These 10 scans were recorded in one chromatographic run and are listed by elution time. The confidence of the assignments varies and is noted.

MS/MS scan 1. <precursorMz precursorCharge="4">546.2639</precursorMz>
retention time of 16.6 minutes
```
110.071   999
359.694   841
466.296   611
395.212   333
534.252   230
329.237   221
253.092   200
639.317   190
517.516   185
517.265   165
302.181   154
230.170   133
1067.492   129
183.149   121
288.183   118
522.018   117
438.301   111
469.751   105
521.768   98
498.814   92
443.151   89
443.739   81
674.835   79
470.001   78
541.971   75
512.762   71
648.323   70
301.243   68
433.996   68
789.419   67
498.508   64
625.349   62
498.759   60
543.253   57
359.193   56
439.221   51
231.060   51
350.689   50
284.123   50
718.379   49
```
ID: (+229.16)-VHHDAPLS(+79.97)SK(+229.16)EHDDG 0.50; (+229.16)-VHHDAPLSS(+79.97)K(+229.16)EHDDG 0.50
From protein: Calumenin-A (calua, Q6IQP3)
Fragment ions, assuming the first:
110.071  H immonium
230.170  intact tag
231.060  internal-DD
253.092  internal-HD
284.123  internal-DAP
301.243  a1
302.181  b3^2
329.237  b1
350.689  b4-18^2
359.694  b4^2
395.212  b5^2
438.301  a2
443.151  y4
443.739  b6^2
466.296  b2
521.768  parent-98^4
522.018  parent-98^4 iso1
543.253  y8-98^2
648.323  y10-98^2
718.379  b4
789.419  b5

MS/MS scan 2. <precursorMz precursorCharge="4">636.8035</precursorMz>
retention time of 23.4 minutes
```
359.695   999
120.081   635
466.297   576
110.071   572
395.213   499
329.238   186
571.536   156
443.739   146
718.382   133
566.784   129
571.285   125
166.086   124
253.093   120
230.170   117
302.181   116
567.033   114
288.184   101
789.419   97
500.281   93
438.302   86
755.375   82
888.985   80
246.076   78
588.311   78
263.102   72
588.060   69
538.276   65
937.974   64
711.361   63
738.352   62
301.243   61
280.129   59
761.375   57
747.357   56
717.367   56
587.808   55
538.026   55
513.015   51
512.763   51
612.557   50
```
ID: (+229.16)-VHHDAPLSS(+79.97)K(+229.16)EHDDGTNF 0.40; (+229.16)-VHHDAPLS(+79.97)SK(+229.16)EHDDGTNF 0.35; (+229.16)-VHHDAPLSSK(+229.16)EHDDGT(+79.97)NF 0.25
From protein: Calumenin-A (calua, Q6IQP3)
Fragment ions, assuming the first:
110.071  H immonium
120.081  F immonium
166.086  y1
230.170  intact tag
253.093  internal-HD
263.102  y2-17
280.129  y2
301.243  a1
302.181  b3^2
329.238  b1
359.695  b4^2
395.213  b5^2
438.302  a2
443.739  b6^2
466.297  b2
500.281  b7^2
718.382  b4
789.419  b5

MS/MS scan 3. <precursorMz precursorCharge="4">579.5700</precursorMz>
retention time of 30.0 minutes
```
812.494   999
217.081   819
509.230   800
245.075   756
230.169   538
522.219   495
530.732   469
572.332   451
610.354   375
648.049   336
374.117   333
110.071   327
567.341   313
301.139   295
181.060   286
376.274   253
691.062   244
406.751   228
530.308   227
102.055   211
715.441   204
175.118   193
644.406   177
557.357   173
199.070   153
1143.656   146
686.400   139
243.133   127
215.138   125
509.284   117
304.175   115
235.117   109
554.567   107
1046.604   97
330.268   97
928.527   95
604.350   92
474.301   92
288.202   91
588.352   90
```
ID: DEELEAQK(+229.16)PPHPAGIVLSR 0.99
From protein: Nuclear pore complex protein Nup98-Nup96 (nup98, E7F981)
Residues the ladder does not order: D1-E2, A6-K8, P10-H11, G14-I15, V16-S18
Fragment ions:
102.055  E immonium
110.071  H immonium
175.118  y1
215.138  internal-EL-28
217.081  a2
230.169  intact tag
235.117  internal-PH
243.133  internal-EL
245.075  b2
374.117  b3
406.751  y8^2
474.301  y4
557.357  internal-AQK(+229.16)
567.341  y14^3
572.332  y11^2
610.354  y15^3
644.406  y6
648.049  y16^3
686.400  internal-EAQK(+229.16)
691.062  y17^3
715.441  y7
812.494  y8
1046.604  y10
1143.656  y11

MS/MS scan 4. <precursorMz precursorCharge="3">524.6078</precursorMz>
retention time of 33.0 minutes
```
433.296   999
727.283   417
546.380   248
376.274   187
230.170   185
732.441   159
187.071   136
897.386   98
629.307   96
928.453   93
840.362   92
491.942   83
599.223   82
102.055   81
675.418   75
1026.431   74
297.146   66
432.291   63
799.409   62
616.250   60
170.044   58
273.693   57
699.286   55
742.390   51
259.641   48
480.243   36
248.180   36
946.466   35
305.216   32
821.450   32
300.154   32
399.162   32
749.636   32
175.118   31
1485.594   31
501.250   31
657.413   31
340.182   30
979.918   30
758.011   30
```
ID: (+229.16)-SS(+79.97)DQLGELGK(+229.16) 0.55; (+229.16)-S(+79.97)SDQLGELGK(+229.16) 0.40
From protein: ATPase inhibitor B, mitochondrial (atp5if1b, Q1LYB6)
Fragment ions, assuming the first:
102.055  E immonium
187.071  internal-GE
230.170  intact tag
273.693  y3^2
300.154  internal-LGE
376.274  y1
433.296  y2
491.942  parent-98^3
501.250  b3-98
546.380  y3
599.223  b3
629.307  b4-98
657.413  y4-18
675.418  y4
699.286  a4
727.283  b4
732.441  y5
742.390  b5-98
799.409  b6-98
840.362  b5
897.386  b6
928.453  b7-98
1026.431  b7

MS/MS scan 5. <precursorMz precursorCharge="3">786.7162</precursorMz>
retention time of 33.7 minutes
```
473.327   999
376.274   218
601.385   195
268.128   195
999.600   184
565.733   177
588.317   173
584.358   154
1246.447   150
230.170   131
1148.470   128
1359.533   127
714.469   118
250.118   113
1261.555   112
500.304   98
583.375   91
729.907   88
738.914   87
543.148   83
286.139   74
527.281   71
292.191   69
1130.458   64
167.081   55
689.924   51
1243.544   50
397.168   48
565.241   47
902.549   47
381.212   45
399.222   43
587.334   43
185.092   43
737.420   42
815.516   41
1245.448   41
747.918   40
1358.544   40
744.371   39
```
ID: (+229.16)-TQ(+0.98)QS(+79.97)SC(+57.02)EDLPSTIQPK(+229.16) 0.50; (+229.16)-TQQ(+0.98)S(+79.97)SC(+57.02)EDLPSTIQPK(+229.16) 0.35
From protein: Peripheral plasma membrane protein CASK (caska, A0A8M6Z2H1)
Fragment ions, assuming the first:
167.081  internal-PS-18
185.092  internal-PS
230.170  intact tag
268.128  internal-PST-18
286.139  internal-PST
376.274  y1
399.222  internal-LPST
473.327  y2
500.304  y7^2
527.281  internal-PSTIQ
583.375  y3-18
584.358  y3-17
588.317  b3
601.385  y3
714.469  y4
744.371  b5-98
815.516  y5
902.549  y6
999.600  y7
1148.470  b8-98
1246.447  b8
1261.555  b9-98
1359.533  b9

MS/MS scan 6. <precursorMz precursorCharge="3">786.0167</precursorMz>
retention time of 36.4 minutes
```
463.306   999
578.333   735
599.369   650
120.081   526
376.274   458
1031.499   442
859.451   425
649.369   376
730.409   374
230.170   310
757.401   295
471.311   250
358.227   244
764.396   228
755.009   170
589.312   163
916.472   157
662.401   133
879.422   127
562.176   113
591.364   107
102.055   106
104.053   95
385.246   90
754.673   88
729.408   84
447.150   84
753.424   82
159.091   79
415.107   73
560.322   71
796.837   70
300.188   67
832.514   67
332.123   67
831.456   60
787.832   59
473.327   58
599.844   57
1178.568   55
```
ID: (+229.16)-QLQM(+15.99)EGDFS(+79.97)DDDADSK(+229.16) with an M+1 precursor 0.99
From protein: Myosin-10 isoform X1 (myh10, A0A8M3BA62)
Residues the ladder does not order: M4-D10
Fragment ions:
102.055  E immonium
104.053  M immonium
120.081  F immonium
230.170  intact tag
358.227  b1
376.274  y1
463.306  y2
471.311  b2
560.322  y3-18
578.333  y3
599.369  b3
649.369  y4
764.396  y5
879.422  y6

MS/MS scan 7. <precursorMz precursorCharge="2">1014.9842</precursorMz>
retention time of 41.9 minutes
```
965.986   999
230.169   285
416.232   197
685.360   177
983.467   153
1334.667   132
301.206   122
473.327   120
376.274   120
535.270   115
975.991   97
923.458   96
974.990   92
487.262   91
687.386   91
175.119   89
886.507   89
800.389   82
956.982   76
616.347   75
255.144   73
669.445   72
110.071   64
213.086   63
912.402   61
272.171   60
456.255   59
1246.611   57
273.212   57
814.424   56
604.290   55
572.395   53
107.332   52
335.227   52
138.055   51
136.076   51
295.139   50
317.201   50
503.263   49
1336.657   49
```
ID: (+229.16)-ADSLAFS(+79.97)LN(+0.98)DTQPSPR 0.65; (+229.16)-ADSLAFS(+79.97)LNDTQPSPR with an M+1 precursor 0.25
From protein: Uncharacterized protein isoform X1 (LOC100001114, A0AC58ISR3)
Fragment ions, assuming the first:
175.119  y1
230.169  intact tag
255.144  y2-17
272.171  y2
273.212  a1
301.206  b1
416.232  b2
456.255  y4
503.263  b3
616.347  b4
685.360  y6
687.386  b5
800.389  y7
965.986  parent-98^2
1246.611  b10-98

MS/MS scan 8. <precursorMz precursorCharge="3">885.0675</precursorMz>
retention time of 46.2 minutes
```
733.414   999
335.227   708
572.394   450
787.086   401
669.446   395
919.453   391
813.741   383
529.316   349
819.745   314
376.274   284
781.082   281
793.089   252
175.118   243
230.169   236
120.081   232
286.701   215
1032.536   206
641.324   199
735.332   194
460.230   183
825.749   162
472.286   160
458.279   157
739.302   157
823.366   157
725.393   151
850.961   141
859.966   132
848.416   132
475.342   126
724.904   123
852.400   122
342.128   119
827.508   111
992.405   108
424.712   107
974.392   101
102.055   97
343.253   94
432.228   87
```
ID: (+229.16)-IS(+79.97)C(+57.02)S(+79.97)PSS(+79.97)PPSSGGRPLFPVVR 0.70; (+229.16)-IS(+79.97)C(+57.02)S(+79.97)PS(+79.97)SPPSSGGRPLFPVVR 0.10
Fragment ions, assuming the first:
120.081  F immonium
175.118  y1
230.169  intact tag
343.253  b1
724.904  y14-17^2
733.414  y14^2
739.302  b4-98
827.508  y7
852.400  parent-98^3
859.966  y17-98^2

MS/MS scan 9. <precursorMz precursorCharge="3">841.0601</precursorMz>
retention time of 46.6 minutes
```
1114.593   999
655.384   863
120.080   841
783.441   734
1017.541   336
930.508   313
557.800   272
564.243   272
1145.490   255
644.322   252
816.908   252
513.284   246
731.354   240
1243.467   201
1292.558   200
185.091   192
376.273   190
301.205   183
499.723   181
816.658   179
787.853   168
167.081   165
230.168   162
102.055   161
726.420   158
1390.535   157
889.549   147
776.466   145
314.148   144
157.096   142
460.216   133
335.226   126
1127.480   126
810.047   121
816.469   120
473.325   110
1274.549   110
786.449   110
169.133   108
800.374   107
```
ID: (+229.16)-APDMSS(+79.97)SEEFP(+15.99)SFGAPVAAAAR with an M+1 precursor 0.95
From protein: Vigilin (hdlbpa, A0A8M2BDG6)
Residues the ladder does not order: P2-D3, S6-E9, P16-R22
Fragment ions:
102.055  E immonium
120.080  F immonium
230.168  intact tag
301.205  b1
513.284  b3
644.322  b4
655.384  y7
726.420  y8
731.354  b5
783.441  y9
800.374  b6-98
930.508  y10
1017.541  y11
1145.490  b9-98
1243.467  b9
1292.558  b10-98
1390.535  b10

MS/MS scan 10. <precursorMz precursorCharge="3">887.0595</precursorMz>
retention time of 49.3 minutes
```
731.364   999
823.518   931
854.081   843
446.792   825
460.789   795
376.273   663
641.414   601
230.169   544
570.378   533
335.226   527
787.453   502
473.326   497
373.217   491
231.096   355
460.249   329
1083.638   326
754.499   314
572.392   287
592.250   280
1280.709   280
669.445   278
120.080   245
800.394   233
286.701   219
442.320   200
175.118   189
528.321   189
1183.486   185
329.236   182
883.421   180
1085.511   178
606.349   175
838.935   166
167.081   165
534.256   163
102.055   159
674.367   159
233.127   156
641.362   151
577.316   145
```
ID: (+229.16)-VLQALS(+79.97)PYQS(+79.97)PSTS(+79.97)PSSSPTR 0.95
From protein: choline-phosphate cytidylyltransferase (pcyt1bb, A0A0R4IKK6)
Residues the ladder does not order: S6-S10, P11-S14, P15-S17, P19-T20
Fragment ions:
175.118  y1
230.169  intact tag
329.236  b1
373.217  y3
442.320  b2
460.249  y4
570.378  b3
592.250  y11^2
641.414  b4
731.364  y7
754.499  b5
823.518  b6-98
1083.638  b8-98
1085.511  y11-98
1183.486  y11

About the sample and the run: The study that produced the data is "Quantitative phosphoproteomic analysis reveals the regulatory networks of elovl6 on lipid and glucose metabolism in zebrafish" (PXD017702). Sample origin: Danio rerio. The sample: material: liver; extract: IMAC phosphopeptide enrichment; tmt mix: wild type and elovl6 knockout livers. The digest was prepared with trypsin. How were the spectra acquired? On Q Exactive Plus, using HCD.